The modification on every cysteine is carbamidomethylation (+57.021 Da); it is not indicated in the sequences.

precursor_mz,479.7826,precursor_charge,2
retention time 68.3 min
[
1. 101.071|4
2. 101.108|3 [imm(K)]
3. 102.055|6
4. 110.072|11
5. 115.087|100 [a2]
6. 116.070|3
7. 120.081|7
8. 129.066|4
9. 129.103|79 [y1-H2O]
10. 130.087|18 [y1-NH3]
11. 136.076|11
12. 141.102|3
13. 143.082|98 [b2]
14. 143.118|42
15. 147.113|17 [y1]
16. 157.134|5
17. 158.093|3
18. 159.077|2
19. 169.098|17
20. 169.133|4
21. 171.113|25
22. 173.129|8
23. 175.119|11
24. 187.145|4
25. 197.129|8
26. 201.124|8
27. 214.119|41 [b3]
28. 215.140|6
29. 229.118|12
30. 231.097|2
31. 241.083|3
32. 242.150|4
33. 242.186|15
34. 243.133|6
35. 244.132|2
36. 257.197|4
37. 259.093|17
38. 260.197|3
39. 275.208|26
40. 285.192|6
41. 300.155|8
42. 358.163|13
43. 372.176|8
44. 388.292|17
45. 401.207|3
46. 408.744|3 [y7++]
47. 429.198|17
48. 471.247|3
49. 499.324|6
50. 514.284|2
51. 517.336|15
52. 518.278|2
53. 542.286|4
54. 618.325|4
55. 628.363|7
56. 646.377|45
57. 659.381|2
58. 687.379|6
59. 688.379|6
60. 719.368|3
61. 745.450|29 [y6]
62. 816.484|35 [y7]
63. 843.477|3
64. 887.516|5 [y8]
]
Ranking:
* AAARKAWGK (90%)
Modifications: none
Formula: C43H71N15O10
Monoisotopic mass: 957.5508 Da
Explained intensity: 48%
Backbone bonds with an ion: 4 of 8
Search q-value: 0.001
Order not fixed by the main ion series: R4-G8

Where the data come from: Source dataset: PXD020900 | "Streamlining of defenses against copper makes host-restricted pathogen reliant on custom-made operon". Species sampled: Bordetella bronchiseptica. Proteolysis was carried out with trypsin. Instrument used: Q Exactive.